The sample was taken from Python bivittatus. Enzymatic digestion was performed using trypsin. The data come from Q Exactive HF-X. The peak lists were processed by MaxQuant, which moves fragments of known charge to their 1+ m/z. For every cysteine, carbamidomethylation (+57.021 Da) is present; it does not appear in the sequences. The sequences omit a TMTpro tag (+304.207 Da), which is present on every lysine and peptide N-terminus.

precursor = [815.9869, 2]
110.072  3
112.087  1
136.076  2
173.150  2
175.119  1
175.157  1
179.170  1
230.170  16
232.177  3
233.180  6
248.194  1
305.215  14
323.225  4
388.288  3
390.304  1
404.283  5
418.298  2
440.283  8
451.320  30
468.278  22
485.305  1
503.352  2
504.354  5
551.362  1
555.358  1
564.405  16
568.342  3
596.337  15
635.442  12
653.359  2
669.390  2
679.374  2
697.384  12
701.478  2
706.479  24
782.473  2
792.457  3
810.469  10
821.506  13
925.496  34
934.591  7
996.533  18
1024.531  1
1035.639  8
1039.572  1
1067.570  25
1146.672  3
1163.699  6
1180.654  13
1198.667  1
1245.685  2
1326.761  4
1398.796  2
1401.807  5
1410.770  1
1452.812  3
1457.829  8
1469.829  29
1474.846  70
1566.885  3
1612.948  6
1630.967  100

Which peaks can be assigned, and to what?
  451.320 y1
  564.405 y2
  635.442 y3
  706.479 y4
  821.506 y5
  934.591 y6
  1035.639 y7
  1163.699 y8
  468.278 b1
  596.337 b2
  697.384 b3
  810.469 b4
  925.496 b5
  996.533 b6
  1067.570 b7
  1180.654 b8
  1146.672 y8-NH3
  679.374 b3-H2O
  792.457 b4-H2O
  440.283 a1
  568.342 a2
  669.390 a3
  782.473 a4
  1039.572 a7
  1630.967 precursor
  136.076 Y immonium
  305.215 intact tag

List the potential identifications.
YQTLDAALK
P(correct): 99%

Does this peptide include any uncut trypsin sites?
Missed cleavages: none.

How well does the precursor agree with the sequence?
Error in ppm: +0.3 (calculated m/z 815.9866).